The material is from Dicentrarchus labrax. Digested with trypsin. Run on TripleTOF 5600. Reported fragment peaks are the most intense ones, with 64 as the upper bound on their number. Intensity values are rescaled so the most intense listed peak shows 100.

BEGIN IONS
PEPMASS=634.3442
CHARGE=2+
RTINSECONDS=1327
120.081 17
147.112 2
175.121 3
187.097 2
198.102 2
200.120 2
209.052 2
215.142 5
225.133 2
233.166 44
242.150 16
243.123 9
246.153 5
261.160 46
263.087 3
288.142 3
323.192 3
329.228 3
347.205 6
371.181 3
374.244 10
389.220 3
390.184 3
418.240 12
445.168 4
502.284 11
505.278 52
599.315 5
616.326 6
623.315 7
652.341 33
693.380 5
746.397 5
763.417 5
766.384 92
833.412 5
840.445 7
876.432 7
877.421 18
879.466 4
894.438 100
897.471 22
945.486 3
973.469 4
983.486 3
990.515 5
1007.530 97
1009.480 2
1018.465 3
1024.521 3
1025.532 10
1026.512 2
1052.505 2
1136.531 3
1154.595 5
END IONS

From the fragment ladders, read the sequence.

Precursor m/z = 634.3442, charge = 2+, neutral mass = 1266.674 Da.

y series, reading in from the C-terminus, initial value water plus a proton (19.018):
y1 175.121: +156.103 = R
y2 246.153: +71.032 = A
y3 347.205: +101.052 = T
y4 418.240: +71.035 = A
y5 505.278: +87.038 = S
y6 652.341: +147.063 = F
y7 766.384: +114.043 = N
y8 894.438: +128.054 = Q
y9 1007.530: +113.092 = L/I
y10 1154.595: +147.065 = F
Spacing between the final y ion and MH+: 113.09 = L/I

With a proton (1.007) as the starting point, the b ladder from the N-terminus reads:
b2 261.160: +260.153 = tentatively F + L/I, order unknown
b3 374.244: +113.084 = L/I
b? 763.417: +389.173 = an unassigned stretch

We match the spectrum to LFLQNFSATAR, calculated mass 1266.672 Da. The steps do not tell L from I, so the letters chosen there are not shown by the ladders.

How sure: secure, 99%
What each peak is: 120.081 immonium F | 175.121 y1 | 233.166 a2 | 242.150 int LQ | 246.153 y2 | 261.160 b2 | 347.205 y3 | 374.244 b3 | 389.220 int FLQ | 418.240 y4 | 505.278 y5 | 599.315 b5-17 | 652.341 y6 | 746.397 b6-17 | 763.417 b6 | 766.384 y7 | 833.412 b7-17 | 876.432 y8-18 | 877.421 y8-17 | 894.438 y8 | 990.515 y9-17 | 1007.530 y9 | 1154.595 y10